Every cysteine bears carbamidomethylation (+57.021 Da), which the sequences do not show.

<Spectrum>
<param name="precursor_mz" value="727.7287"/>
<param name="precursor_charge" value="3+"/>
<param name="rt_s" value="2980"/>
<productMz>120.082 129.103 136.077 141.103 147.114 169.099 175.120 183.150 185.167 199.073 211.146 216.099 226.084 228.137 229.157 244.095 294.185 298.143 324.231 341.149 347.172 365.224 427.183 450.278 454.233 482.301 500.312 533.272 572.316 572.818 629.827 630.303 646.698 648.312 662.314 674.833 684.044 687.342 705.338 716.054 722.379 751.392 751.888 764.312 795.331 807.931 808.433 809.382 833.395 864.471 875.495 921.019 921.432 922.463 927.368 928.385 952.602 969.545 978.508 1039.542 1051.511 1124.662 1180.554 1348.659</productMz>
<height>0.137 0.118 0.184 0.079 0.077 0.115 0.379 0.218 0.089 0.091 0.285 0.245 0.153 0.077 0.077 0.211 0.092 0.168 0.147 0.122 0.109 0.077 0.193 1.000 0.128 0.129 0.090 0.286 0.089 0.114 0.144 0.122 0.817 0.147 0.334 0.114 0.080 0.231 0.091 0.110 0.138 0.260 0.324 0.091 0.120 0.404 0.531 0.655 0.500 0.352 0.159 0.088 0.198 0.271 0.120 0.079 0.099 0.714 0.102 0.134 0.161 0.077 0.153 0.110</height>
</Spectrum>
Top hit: NEPLIIKDDEDVRENIIR
Conf.: 0.99
Not ruled out: none in contention
Chemical formula: C93H157N27O33; Monoisotopic mass: 2180.1437 Da; Mass error: +9.4 ppm; Intensity explained: 48%; Source protein: Cadherin-8 (CDH8, P55286); Organism: Homo sapiens; Precursor neutral mass: 2180.164 Da; Order not fixed by the main ion series: N1-E2, E10-D11, V12-I17
Labelled peaks: y1 at 175.120; y7^2 at 450.278; y9^2 at 572.316; y10^2 at 629.827; y11^2 at 687.342; y12^2 at 751.392; y13^2 at 807.931; y14^2 at 864.471; y15^2 at 921.019; y16^2 at 969.545; y16^3 at 646.698; b2 at 244.095; b3 at 341.149; b4 at 454.233; b2-H2O at 226.084; a2 at 216.099; PLI internal at 324.231; y9^2 13C at 572.818; y12^2 13C at 751.888; y13^2 13C at 808.433

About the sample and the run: The sample was taken from Homo sapiens. Proteolytic enzyme: trypsin. The spectra were recorded with HCD fragmentation.